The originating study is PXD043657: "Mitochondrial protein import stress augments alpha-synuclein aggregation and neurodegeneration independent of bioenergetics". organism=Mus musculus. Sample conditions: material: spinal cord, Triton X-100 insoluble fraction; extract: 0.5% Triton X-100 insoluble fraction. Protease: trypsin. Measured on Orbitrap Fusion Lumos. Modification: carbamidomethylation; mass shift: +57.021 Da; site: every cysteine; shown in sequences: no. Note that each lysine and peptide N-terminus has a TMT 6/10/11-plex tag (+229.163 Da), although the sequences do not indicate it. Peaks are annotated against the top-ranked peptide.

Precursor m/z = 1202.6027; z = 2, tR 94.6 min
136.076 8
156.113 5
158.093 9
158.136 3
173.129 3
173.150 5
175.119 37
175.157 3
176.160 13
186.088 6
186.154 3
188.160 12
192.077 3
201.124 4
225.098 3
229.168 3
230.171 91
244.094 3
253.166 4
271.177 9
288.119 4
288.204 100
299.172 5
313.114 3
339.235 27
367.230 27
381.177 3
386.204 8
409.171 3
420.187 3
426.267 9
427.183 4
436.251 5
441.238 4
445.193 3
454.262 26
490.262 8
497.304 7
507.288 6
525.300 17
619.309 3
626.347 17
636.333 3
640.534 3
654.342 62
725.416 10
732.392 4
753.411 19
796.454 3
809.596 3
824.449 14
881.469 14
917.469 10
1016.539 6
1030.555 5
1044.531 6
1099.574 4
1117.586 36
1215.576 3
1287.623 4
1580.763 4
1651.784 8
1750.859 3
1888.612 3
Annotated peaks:
136.08	immonium Y
158.09	y1-NH3
173.13	int(SI-CO)
175.12	y1
186.09	int(GQ)
201.12	int(SI)
230.17	whole tag
244.09	int(QD)
271.18	y2-NH3
288.12	int(SAE)
288.20	y2
299.17	int(IGQ)
339.24	a1
367.23	b1
386.20	y3-NH3
420.19	int(AGYQ)
426.27	a2
436.25	b2-H2O
445.19	int(LESD)
454.26	b2
490.26	y4
497.30	a3
507.29	b3-H2O
525.30	b3
619.31	y5
626.35	a4
636.33	b4-H2O
654.34	b4
725.42	a5
732.39	y6
753.41	b5
796.45	a6
824.45	b6
881.47	b7
917.47	y8
1016.54	a8
1030.56	y9
1044.53	b8
1099.57	y10-H2O
1117.59	y10
1287.62	b10
1580.76	y14
1651.78	y15
1750.86	y16
Call: HSAEVAGYQDSIGQLESDLR - near certain
Modified residues: only the fixed ones
Theoretical neutral mass: 2403.1869 Da
Precursor mass error: +1.6 ppm
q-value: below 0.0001
Source protein: Alpha-internexin (Ina, P46660)